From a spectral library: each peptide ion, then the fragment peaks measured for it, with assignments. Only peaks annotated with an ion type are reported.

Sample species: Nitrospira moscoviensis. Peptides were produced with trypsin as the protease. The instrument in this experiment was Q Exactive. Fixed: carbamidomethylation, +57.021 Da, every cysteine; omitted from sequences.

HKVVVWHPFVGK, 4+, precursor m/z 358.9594
110.071	100	imm. H
120.080	12	imm. F
129.102	39	y1-18
130.086	15	y1-17
147.112	14	y1
159.092	23	imm. W
183.119	4	b3(2+)
186.123	10	y2-18
187.107	4	y2-17
204.134	27	y2
248.151	4	b2-18
266.161	14	b2
274.165	14	y5(2+)
303.204	19	y3
342.691	9	y6(2+)
347.219	6	b3-18
365.226	9	b3
423.211	7	int. VWH
443.751	5	b7(2+)
450.269	17	y4
547.322	20	y5
Match confidence: near certain

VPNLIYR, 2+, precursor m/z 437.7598
70.065	100	imm. P
72.081	74	imm. V
86.097	76	imm. L/I
87.055	3	imm. N
112.087	4	imm. R-17
136.075	24	imm. Y
158.091	7	y1-17
169.132	12	a2
175.118	28	y1
184.107	3	int. PN-28
197.128	7	b2
212.102	20	int. PN
325.185	5	int. PNL
338.180	15	y2
379.709	3	y6-17(2+)
388.224	16	y6(2+)
451.264	12	y3
564.346	17	y4
678.389	24	y5
Match confidence: near certain